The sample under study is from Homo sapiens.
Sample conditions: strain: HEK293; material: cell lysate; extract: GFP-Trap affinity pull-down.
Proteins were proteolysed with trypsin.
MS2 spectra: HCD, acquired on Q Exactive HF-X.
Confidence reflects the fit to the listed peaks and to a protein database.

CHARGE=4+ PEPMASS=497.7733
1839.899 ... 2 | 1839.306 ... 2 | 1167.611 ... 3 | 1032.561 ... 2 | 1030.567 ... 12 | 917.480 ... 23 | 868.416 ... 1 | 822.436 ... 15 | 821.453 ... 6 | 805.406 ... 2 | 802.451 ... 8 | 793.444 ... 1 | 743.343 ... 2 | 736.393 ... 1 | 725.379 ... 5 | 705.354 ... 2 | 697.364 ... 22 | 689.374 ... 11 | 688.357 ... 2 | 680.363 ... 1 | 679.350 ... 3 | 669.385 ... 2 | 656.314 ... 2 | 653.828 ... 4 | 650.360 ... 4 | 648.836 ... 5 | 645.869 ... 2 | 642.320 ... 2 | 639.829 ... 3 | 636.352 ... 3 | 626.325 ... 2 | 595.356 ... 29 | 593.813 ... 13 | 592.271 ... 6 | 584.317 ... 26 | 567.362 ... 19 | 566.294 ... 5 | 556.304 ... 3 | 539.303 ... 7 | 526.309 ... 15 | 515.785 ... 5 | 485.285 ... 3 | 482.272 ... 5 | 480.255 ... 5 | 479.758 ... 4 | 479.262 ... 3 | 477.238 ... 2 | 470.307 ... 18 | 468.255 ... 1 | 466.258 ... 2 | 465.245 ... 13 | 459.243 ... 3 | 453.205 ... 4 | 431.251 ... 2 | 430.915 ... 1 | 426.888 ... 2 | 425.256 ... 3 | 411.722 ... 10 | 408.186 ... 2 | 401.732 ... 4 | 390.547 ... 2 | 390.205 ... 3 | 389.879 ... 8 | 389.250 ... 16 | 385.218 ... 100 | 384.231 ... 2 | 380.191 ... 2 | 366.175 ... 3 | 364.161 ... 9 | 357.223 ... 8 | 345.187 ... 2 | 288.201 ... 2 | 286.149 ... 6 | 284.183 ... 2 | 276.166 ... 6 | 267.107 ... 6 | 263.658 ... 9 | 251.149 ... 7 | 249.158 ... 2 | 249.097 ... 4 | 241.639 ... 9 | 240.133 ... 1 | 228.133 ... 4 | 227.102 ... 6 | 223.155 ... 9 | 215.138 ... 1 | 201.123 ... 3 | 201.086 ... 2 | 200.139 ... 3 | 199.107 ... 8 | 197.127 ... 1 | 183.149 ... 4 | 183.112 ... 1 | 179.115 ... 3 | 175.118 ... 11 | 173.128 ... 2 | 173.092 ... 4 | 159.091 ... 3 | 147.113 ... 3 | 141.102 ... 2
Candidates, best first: {"REVPIPEHIDIYHLTR": 0.99}
Mods: none
Elemental formula: C90H142N26O25
Precursor mass error: +0.1 ppm
Matched intensity: 74%
From protein: ATP-binding cassette sub-family F member 2 (ABCF2, Q9UG63)
Residues: 134-149
Species: Homo sapiens
Measured neutral mass: 1987.064 Da
Stretches of unproven order: R1-E2
Interpreted peaks: y1 at 175.12; y2 at 276.17; y3 at 389.25; y4 at 526.31; y4^2 at 263.66; y5 at 689.37; y5^2 at 345.19; y6 at 802.45; y6^2 at 401.73; y7 at 917.48; y7^2 at 459.24; y8 at 1030.57; y8^2 at 515.79; y9^2 at 584.32; y9^3 at 389.88; y10^2 at 648.84; y11^2 at 697.36; y11^3 at 465.25; b2 at 286.15; b3 at 385.22; b4 at 482.27; b4^2 at 241.64; b5 at 595.36; b7 at 821.45; b8^2 at 479.76; b10^2 at 593.81; b11^2 at 650.36; y10-18^2 at 639.83; y11-18^2 at 688.36; a3 at 357.22; a5 at 567.36; internal-VP at 197.13; internal-PE-28 at 199.11; internal-LT at 215.14; internal-HI-28 at 223.16; internal-PE at 227.10; internal-EH-18 at 249.10; internal-HI at 251.15; internal-EH at 267.11; internal-PEH at 364.16; internal-HID at 366.18; internal-EHI at 380.19; internal-HIDI at 479.26; internal-PEHID at 592.27; internal-PEHIDI at 705.35; b8^2 13C at 480.26